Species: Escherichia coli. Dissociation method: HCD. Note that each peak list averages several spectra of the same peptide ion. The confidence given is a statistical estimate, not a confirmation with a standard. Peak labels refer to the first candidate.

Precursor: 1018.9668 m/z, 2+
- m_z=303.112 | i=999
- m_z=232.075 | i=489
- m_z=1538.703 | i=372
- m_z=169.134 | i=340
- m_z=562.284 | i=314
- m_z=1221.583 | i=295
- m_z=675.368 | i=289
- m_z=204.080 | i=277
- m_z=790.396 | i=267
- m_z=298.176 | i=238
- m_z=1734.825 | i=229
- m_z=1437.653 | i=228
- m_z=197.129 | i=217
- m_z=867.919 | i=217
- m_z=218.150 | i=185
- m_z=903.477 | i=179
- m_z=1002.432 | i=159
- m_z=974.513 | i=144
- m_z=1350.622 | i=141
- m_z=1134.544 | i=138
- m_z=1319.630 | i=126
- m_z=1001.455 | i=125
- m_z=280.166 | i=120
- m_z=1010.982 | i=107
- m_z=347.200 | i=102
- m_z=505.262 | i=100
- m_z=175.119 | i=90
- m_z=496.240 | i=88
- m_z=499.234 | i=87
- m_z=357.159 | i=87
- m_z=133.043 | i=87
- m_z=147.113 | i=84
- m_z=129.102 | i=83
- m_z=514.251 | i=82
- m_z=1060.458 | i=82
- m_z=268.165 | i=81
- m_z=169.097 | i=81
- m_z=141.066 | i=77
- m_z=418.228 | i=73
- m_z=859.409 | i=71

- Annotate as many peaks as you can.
  147.113 → y1
218.150 → y2
418.228 → y4
505.262 → y5
562.284 → y6
675.368 → y7
790.396 → y8
903.477 → y9
974.513 → y10
1134.544 → y11
1221.583 → y12
1350.622 → y13
1437.653 → y14
1538.703 → y15
1734.825 → y17
867.919 → y17^2
232.075 → b2
303.112 → b3
499.234 → b5
129.102 → y1-18
859.409 → y17-17^2
133.043 → a1
204.080 → a2
169.097 → int(AP)
169.134 → int(PV-28)
197.129 → int(PV)
268.165 → int(APV)
280.166 → int(PVT-18)
298.176 → int(PVT)
514.251 → int(PVTSE)

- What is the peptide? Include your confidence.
  C(+57.02)AAPVTSESC(+57.02)ALDLGSAEAK (secure, 99%)